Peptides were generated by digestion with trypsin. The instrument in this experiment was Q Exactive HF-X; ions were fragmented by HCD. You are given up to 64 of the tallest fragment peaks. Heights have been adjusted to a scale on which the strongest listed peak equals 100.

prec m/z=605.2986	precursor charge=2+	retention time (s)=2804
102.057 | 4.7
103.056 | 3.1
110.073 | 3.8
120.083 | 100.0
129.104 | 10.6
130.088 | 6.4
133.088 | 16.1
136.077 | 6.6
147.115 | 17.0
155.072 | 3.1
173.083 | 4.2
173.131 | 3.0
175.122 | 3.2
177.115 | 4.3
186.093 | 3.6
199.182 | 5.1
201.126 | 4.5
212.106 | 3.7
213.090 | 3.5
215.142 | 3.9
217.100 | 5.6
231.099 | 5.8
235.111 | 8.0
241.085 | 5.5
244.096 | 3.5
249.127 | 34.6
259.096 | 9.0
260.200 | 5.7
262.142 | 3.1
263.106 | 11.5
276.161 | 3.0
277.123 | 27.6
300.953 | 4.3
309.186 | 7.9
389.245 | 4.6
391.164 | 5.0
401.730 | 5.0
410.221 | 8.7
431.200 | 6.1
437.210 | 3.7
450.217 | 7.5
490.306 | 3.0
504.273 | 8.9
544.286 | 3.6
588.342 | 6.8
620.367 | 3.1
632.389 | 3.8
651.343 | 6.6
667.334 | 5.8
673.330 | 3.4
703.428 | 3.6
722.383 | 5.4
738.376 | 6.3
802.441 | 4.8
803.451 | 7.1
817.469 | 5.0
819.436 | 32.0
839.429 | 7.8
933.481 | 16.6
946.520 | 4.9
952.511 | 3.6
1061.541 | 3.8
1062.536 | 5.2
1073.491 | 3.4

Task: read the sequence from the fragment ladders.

Since the precursor at m/z 605.2986 has charge 2+, its neutral mass is 1208.583 Da.

From the C-terminus, the y series, with water plus one proton (19.018) as its origin:
y1 147.115: +128.097 = K
y2 276.161: +129.046 = E
y3 389.245: +113.084 = L/I
y4 504.273: +115.028 = D
y5 651.343: +147.070 = F
y6 722.383: +71.040 = A
y7 819.436: +97.053 = P
y8 933.481: +114.045 = N
Delta (MH+ - last y): 276.11 = possibly E + F

b series read N-terminus first; origin at a proton (1.007):
b2 277.123: +276.116 = possibly E + F
b3 391.164: +114.041 = N

These steps get as far as [276.116 Da]NPAFDLEK, leaving the gaps open. Any L could be I.

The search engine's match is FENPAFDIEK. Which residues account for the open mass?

- FE: calculated 276.111, observed 276.116
Peptide mass: 1208.571 Da (calculated).

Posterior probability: 90%
Identified fragments:
102.057	immonium E
120.083	immonium F
129.104	y1-H2O
130.088	y1-NH3
147.115	y1
212.106	internal NP
244.096	internal EN
249.127	a2
276.161	y2
277.123	b2
389.245	y3
391.164	b3
410.221	y7++
431.200	internal PAFD
504.273	y4
544.286	internal PAFDI
651.343	y5
673.330	internal PAFDIE
722.383	y6
819.436	y7
933.481	y8
Looks chimeric with: FDENAC(cam)VIIK (2+), giving y2 260.200, b2 263.106, y5 632.389, y6 703.428, y7 817.469, y8 946.520, y9 1061.541